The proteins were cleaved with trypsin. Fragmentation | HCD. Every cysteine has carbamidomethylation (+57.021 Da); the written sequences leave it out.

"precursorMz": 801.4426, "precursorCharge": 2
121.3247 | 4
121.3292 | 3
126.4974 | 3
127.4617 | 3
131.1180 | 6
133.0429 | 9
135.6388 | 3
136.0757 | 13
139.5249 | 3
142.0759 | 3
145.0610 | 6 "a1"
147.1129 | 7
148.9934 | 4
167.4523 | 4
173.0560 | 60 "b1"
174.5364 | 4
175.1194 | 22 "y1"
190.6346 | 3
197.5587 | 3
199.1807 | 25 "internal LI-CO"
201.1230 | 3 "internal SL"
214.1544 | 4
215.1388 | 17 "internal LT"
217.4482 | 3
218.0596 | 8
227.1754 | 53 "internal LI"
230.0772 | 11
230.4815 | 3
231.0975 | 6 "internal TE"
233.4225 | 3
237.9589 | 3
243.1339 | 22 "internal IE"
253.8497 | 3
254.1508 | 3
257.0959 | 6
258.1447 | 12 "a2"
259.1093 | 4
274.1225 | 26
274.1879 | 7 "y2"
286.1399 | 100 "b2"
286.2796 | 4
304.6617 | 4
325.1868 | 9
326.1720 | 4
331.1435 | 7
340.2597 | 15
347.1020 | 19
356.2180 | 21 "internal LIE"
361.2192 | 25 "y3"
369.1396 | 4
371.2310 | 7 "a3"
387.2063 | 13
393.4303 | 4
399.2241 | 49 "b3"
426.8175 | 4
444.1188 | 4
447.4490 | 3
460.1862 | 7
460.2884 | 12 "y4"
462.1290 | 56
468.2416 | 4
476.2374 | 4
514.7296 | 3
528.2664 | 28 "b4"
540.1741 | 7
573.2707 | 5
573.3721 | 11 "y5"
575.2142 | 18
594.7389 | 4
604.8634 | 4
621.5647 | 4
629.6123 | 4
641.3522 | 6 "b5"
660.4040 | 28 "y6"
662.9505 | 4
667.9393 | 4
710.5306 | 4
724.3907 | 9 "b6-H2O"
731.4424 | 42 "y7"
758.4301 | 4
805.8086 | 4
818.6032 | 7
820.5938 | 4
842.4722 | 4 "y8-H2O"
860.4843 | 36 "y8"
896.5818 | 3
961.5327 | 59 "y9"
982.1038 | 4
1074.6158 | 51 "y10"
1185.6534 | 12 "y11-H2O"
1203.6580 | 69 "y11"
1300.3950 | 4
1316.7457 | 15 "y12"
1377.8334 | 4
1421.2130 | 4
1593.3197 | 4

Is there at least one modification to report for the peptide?
Reportable modification: yes; carbamylation on the N-terminus.

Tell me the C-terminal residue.
The residue is arginine (R).

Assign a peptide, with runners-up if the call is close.
[Carbamyl]-ELIELTEASLVSVR, probability 0.99

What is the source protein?
Zinc finger CCCH-type with G patch domain-containing protein (ZGPAT, Q8N5A5), residues 45 to 58.

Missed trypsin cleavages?
Zero missed sites.